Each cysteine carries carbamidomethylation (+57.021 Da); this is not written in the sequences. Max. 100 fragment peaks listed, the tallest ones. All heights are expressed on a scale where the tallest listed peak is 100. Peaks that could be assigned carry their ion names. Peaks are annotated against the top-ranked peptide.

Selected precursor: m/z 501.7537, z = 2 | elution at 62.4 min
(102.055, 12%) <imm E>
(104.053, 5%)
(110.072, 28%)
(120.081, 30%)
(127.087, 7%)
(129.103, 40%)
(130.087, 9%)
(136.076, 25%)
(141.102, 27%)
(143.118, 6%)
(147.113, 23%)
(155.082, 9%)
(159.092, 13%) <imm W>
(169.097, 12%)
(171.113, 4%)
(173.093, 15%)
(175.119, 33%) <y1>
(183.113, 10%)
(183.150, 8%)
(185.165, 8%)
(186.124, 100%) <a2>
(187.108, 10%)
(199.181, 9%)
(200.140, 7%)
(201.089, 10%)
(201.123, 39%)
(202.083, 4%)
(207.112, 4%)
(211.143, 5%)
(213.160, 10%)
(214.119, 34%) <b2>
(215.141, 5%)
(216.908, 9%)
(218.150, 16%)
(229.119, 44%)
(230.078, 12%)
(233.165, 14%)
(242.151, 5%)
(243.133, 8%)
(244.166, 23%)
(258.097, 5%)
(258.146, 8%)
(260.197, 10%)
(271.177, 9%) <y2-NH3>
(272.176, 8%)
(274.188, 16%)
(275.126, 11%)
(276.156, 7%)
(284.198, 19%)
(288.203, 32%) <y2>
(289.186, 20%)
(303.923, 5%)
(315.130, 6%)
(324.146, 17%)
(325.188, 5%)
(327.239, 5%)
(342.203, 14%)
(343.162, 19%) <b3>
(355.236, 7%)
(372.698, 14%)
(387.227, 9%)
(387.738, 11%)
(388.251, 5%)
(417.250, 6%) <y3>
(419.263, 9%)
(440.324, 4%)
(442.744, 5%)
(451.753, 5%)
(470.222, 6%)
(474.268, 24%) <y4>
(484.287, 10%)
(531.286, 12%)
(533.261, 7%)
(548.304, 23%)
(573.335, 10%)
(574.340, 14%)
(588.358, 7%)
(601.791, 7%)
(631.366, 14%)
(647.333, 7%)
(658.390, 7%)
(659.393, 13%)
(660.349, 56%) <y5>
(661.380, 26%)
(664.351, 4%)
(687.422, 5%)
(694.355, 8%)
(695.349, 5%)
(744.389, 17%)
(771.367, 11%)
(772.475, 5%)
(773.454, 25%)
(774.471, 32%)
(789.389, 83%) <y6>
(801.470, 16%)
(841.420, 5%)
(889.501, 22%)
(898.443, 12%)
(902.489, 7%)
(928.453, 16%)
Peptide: NVEWGEIR (99%)
Precursor mass error: -0.2 ppm; Matched intensity: 28%; Cleavages seen: 6 of 7; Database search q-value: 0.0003; Organism: Mus musculus; Measured neutral mass: 1001.493 Da; Residues the ladder does not order: N1-V2

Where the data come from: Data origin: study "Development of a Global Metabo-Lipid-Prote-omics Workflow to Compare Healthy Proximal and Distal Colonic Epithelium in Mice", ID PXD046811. Species of origin: Mus musculus. The sample: genotype: wild type; health: healthy. The proteins underwent trypsin digestion. Acquisition: HCD on Q Exactive HF-X.